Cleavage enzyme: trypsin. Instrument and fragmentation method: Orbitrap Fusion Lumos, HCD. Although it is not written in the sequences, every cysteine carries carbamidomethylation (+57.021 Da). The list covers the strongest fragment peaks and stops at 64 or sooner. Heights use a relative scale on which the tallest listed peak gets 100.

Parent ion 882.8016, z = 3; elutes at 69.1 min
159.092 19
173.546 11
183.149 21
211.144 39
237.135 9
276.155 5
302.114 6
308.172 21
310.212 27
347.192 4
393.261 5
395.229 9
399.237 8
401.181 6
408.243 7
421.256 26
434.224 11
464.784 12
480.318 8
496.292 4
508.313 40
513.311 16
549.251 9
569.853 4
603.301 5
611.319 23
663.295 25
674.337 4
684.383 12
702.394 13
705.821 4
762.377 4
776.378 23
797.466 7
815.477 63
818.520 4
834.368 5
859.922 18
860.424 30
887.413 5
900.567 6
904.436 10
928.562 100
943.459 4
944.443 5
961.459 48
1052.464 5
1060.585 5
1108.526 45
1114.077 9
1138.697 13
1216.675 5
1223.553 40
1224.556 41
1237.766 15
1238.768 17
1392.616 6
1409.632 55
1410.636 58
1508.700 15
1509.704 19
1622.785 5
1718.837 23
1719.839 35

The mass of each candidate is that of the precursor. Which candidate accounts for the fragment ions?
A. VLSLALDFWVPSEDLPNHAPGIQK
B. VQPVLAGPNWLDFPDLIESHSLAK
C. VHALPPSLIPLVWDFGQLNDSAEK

C. b and y ions matched in the spectrum: 0 for A, 0 for B and 26 for C.

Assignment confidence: 99%
Assigned peaks:
- immonium W, 159.092
- internal-LP-CO, 183.149
- internal-LP, 211.144
- b2, 237.135
- y2, 276.155
- internal-WD, 302.114
- b3, 308.172
- internal-PLV, 310.212
- y3, 347.192
- a4, 393.261
- internal-LPPS, 395.229
- b8-H2O(2+), 399.237
- internal-VWD, 401.181
- b8(2+), 408.243
- b4, 421.256
- y4, 434.224
- b9(2+), 464.784
- internal-PLVW, 496.292
- internal-PPSLI, 508.313
- b10(2+), 513.311
- y5, 549.251
- b11(2+), 569.853
- internal-PLVWD, 611.319
- y6, 663.295
- b7-H2O, 684.383
- b7, 702.394
- y7, 776.378
- b8-H2O, 797.466
- b8, 815.477
- y15(2+), 859.922
- y15(2+)+i, 860.424
- y8-NH3, 887.413
- a9, 900.567
- y8, 904.436
- b9, 928.562
- y9, 961.459
- y10, 1108.526
- b11, 1138.697
- y11, 1223.553
- y11+i, 1224.556
- b12, 1237.766
- b12+i, 1238.768
- y12-NH3, 1392.616
- y12, 1409.632
- y12+i, 1410.636
- y13, 1508.700
- y13+i, 1509.704
- y15, 1718.837
- y15+i, 1719.839